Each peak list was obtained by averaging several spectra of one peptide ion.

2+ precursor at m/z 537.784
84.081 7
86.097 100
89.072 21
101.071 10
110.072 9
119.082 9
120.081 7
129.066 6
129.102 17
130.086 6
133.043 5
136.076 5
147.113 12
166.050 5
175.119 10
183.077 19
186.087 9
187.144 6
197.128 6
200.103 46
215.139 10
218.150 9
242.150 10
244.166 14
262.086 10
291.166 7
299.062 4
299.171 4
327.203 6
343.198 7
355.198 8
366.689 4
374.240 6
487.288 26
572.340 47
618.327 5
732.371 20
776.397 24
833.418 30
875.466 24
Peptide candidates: {"GAITC(cam)PTGVAK": "very high"}
PTMs: carbamidomethylation on C5; Formula: C45H79N13O15S; Share of listed intensity explained: 57%; Protein match: Catecholate siderophore receptor Fiu (fiu, P75780); Taxon: Escherichia coli; Order not shown by the fragments: G1-A2, P6-T7, G8-V9
Peak labels:
86.10  Imm-L/I
572.34  y6
833.42  y8
732.37  y7
129.10  y1-H2O
147.11  y1
215.14  int(IT)
101.07  a2
242.15  b3
262.09  int(TC(cam))
218.15  y2
355.20  int(PTGV)
343.20  b4
84.08  Imm-K-NH3
129.07  b2
374.24  y4
197.13  int(IT-H2O)
187.14  int(IT-CO)
130.09  y1-NH3
133.04  Imm-C(cam)
366.69  y7++
Further peaks fit a co-eluting peptide: AQVGTMPVGSK/2 at m/z 537.78, with b2 200.10, y3 291.17, b3 299.17, y5 487.29, y6 618.33, y8 776.40, y9 875.47

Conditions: Sample organism: Escherichia coli. Ions fragmented via HCD.